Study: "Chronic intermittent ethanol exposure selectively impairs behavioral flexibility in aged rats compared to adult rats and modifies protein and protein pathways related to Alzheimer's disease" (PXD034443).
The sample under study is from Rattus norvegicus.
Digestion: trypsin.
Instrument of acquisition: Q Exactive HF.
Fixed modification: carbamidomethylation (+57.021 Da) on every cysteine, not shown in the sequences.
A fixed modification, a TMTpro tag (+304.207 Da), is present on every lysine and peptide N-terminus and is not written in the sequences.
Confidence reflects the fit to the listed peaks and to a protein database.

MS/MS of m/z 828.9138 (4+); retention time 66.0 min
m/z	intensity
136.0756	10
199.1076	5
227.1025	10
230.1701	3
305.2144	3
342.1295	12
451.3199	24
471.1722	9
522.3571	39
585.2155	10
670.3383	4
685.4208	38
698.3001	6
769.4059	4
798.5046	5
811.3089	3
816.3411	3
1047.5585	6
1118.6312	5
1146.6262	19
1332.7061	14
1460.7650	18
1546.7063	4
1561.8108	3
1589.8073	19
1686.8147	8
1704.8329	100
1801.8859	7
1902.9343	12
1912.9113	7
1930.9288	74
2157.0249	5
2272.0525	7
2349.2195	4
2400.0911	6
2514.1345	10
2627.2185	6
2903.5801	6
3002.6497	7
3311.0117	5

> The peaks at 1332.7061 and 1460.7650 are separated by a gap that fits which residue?
The observed gap, 128.0589, agrees with the residue mass of glutamine (Q), 128.0586.

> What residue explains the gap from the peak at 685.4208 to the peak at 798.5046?
Between the peaks lies a gap of 113.0838, matching leucine or isoleucine (L/I), for which the residue mass is 113.0841.

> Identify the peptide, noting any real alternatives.
QREPTMVWQEDPEPEDENLYAK
Probability correct: 99%

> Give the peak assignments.
451.3199 y1; 522.3571 y2; 685.4208 y3; 798.5046 y4; 1047.5585 b6; 1146.6262 b7; 1332.7061 b8; 1460.7650 b9; 1589.8073 b10; 1704.8329 b11; 1801.8859 b12; 1930.9288 b13; 2157.0249 b15; 2272.0525 b16; 1686.8147 b11-18; 1912.9113 b13-18; 1118.6312 a7; 1561.8108 a10; 1902.9343 a13; 199.1076 int. PT; 227.1025 int. EP; 342.1295 int. EDP; 471.1722 int. EDPE; 585.2155 int. PEDEN; 698.3001 int. PEDENL; 136.0756 immonium Y; 305.2144 intact tag

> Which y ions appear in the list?
y1, y2, y3 and y4.

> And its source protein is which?
NADH dehydrogenase [ubiquinone] 1 beta subcomplex subunit 11, mitochondrial (Ndufb11, A6JZT7), residues 46 to 67.

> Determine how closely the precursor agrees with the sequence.
Against the calculated m/z of 828.9139, the error is -0.1 ppm.

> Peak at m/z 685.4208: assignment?
The ion y3 accounts for m/z 685.4208: the last 3 residues (YAK), charge 1+.